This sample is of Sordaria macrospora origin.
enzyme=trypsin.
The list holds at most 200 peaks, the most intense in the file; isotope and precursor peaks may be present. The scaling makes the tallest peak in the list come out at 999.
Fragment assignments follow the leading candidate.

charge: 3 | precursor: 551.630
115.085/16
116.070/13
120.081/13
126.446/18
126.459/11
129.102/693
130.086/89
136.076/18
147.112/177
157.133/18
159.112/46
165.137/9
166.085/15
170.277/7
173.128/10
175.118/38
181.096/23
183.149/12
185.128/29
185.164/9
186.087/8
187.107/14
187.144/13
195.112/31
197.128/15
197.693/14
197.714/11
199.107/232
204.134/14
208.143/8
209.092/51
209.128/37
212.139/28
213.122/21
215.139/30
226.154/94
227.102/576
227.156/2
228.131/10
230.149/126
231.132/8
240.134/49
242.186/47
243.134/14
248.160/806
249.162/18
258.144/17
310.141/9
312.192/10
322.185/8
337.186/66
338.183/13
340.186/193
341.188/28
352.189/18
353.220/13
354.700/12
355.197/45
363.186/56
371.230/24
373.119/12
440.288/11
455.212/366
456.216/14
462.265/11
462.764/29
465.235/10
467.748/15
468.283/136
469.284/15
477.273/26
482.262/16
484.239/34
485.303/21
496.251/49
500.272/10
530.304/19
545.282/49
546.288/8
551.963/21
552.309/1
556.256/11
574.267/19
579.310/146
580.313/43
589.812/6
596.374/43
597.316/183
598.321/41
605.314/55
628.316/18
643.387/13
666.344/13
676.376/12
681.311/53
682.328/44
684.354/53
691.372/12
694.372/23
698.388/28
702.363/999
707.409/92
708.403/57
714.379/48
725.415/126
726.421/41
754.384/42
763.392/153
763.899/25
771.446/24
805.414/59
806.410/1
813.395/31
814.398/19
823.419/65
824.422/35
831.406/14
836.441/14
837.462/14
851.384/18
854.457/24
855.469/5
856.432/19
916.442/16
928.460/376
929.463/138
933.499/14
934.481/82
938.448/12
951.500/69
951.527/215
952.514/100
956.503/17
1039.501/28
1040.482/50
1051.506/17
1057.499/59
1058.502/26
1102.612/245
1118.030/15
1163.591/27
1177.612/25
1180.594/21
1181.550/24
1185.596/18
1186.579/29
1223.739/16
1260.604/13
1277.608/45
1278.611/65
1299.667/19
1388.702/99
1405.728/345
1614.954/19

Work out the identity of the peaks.
147.11: y1 +K
248.16: y2 +T
363.19: y3 +D
605.31: y5 +EL
702.36: y6 +P
831.41: y7 +E
928.46: y8 +P
1057.50: y9 +E
1185.60: y10 +K
226.15: b2 +KP
355.20: b3 +E
468.28: b4 +I
596.37: b5 +K
725.42: b6 +E
951.53: b8 +PE
1177.61: b10 +PE
1405.73: b12 +LD
129.10: y1-H2O
130.09: y1-NH3
230.15: y2-H2O
231.13: y2-NH3
116.07: y2-NH3++
684.35: y6-H2O
813.40: y7-H2O
1039.50: y9-H2O
1040.48: y9-NH3
754.38: y13-NH3++
208.14: b2-H2O
209.13: b2-NH3
337.19: b3-H2O
707.41: b6-H2O
354.70: b6-NH3++
933.50: b8-H2O
934.48: b8-NH3
467.75: b8-NH3++
1388.70: b12-NH3
440.29: a4
199.11: int. PE-CO
209.09: int. PE-H2O
215.14: int. EI-CO
227.10: int. PE
240.13: int. KE-H2O
242.19: int. IK
243.13: int. EI
258.14: int. KE
340.19: int. PEI
353.22: int. EIK-H2O
371.23: int. EIK
455.21: int. PELD
484.24: int. KEPE
500.27: int. EIKE
556.26: int. PELDT
681.31: int. PEPELD
694.37: int. PEIKEP
227.16: b2 isotope
249.16: y2 isotope
341.19: int. PEI isotope
456.22: int. PELD isotope
469.28: b4 isotope
726.42: b6 isotope
814.40: y7-H2O isotope
929.46: y8 isotope
1058.50: y9 isotope

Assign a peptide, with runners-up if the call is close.
KPEIKEPEPELDTK
How sure: secure, 99%

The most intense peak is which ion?
The signal at m/z 702.363 is annotated y6: the last 6 residues (PELDTK), charge 1+.

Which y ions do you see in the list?
y1, y2, y3, y5, y6, y7, y8, y9 and y10.

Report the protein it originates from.
BTB domain-containing protein (SMACR_07310, A0A8S8ZHR1), residues 517 to 530.

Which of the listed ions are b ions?
b2, b3, b4, b5, b6, b8, b10 and b12.